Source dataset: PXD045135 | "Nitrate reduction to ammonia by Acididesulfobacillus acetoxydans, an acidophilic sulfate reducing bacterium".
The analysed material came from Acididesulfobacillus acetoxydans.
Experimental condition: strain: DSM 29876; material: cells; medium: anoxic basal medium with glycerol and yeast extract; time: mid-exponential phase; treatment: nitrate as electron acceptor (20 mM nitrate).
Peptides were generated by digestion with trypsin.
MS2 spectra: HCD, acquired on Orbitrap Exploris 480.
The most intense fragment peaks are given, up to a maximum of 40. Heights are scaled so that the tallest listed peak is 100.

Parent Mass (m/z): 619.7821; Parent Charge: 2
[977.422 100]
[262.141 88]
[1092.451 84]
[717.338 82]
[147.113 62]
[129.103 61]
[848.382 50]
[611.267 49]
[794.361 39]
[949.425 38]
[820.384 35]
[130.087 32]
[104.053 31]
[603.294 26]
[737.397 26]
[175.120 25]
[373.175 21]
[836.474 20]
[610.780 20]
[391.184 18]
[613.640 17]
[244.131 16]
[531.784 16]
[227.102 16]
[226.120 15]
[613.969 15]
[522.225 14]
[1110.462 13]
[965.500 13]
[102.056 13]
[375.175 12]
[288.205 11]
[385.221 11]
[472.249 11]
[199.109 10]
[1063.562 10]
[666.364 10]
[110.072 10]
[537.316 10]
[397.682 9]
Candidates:
  RVESMNMEDK [firm, 99%]
Molecular formula: C48H83N15O19S2
Precursor error: +5.3 ppm
Intensity explained: 74%
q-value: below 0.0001
Precursor neutral mass: 1237.550 Da
Order taken from the database: R1-E3
Fragment assignments:
mz,ion
147.113,y1 +K
262.141,y2 +D
391.184,y3 +E
522.225,y4 +M
385.221,b3 +RVE
472.249,b4 +S
603.294,b5 +M
717.338,b6 +N
848.382,b7 +M
977.422,b8 +E
1092.451,b9 +D
129.103,y1-18
130.087,y1-17
244.131,y2-18
373.175,y3-18
820.384,a7
949.425,a8
610.780,precursor-18(2+)
611.267,precursor-17(2+)
102.056,immonium E
104.053,immonium M
Looks chimeric with: QADREGHPEVAEAYKR (3+, m/z 619.31): y1 175.120, y4 537.316, y5 666.364, y6 737.397, b7 794.361